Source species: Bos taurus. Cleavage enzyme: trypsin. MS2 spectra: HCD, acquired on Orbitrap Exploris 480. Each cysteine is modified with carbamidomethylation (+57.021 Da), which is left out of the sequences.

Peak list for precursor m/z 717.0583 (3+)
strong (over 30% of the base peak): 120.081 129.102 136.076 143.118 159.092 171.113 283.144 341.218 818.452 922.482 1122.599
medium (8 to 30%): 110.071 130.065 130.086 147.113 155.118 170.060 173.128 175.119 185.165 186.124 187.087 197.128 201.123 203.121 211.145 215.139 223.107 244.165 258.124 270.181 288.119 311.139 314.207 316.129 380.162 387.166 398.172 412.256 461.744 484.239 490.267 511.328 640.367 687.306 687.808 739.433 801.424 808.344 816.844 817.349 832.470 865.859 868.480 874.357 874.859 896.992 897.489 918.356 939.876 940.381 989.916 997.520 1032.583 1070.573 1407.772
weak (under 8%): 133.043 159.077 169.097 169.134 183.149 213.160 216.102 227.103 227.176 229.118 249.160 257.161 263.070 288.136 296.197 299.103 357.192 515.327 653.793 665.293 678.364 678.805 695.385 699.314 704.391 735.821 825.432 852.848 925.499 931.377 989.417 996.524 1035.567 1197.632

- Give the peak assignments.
  147.113 [y1+ +K], 244.165 [y2+ +P], 341.218 [y3+ +P], 412.256 [y4+ +A], 511.328 [y5+ +V], 640.367 [y6+ +E], 739.433 [y7+ +V], 868.480 [y8+ +E], 997.520 [y9+ +E], 1197.632 [y11+ +SI], 1407.772 [y13+ +PL], 704.391 [y13++], 832.470 [y16++ +AGK], 896.992 [y17++ +E], 171.113 [b2+ +VA], 357.192 [b3+ +W], 129.102 [y1-H2O+], 130.086 [y1-NH3+], 695.385 [y13-H2O++], 143.118 [a2+], 257.161 [int(AGK)], 296.197 [int(LSI-H2O)], 314.207 [int(LSI)], 387.166 [int(AWE)], 159.092 [Imm-W], 897.489 [y17++ M+1]

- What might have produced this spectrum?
  VAWEAGKPLSIEEVEVAPPK
Posterior probability: 99%
Close rivals: none in contention

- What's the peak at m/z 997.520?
  m/z 997.520, ion y9+, the last 9 residues (EEVEVAPPK), charge 1+.